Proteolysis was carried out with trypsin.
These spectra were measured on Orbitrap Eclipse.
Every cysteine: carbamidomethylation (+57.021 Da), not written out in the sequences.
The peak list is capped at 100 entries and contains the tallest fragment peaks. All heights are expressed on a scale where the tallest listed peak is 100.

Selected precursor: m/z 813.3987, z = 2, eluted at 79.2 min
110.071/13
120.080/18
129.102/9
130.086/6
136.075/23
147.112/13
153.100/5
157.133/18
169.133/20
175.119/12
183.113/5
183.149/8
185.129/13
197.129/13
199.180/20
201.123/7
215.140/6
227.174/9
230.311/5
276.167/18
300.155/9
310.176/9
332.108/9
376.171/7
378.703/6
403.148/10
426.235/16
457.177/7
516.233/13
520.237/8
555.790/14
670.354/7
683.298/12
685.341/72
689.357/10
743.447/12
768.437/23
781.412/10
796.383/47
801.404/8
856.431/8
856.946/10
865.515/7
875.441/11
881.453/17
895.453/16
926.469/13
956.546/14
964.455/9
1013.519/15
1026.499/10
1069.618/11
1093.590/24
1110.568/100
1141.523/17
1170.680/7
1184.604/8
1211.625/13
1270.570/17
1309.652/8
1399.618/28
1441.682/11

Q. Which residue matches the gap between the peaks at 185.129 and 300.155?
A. Peak-to-peak difference 115.026; matches aspartate (D), residue mass 115.027.

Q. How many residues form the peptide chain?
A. 14 residues long.

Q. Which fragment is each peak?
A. y1+ = 147.112; y2+ = 310.176; y5+ = 685.341; y7+ = 926.469; y8+ = 1013.519; y9+ = 1110.568; y9++ = 555.790; y10+ = 1211.625; y12+ = 1441.682; b2+ = 185.129; b3+ = 300.155; b5+ = 516.233; y1-H2O+ = 129.102; y1-NH3+ = 130.086; y6-NH3+ = 796.383; a2+ = 157.133; internal SL-H2O = 183.113; internal SL = 201.123; internal DDT = 332.108; internal PFM = 376.171; internal ADDT = 403.148; internal PSLQ = 426.235; internal PSLQPF = 670.354; imm F = 120.080; imm Y = 136.075

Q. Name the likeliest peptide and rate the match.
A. LADDTPSLQPFMYK (99%)

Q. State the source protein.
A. Transmembrane protein (TGME49_229920, A0A125YS26), residues 176 to 189.

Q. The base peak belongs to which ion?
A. Identity of m/z 1110.568: y9+ - the last 9 residues (PSLQPFMYK), charge 1+.

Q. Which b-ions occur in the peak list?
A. b2, b3 and b5.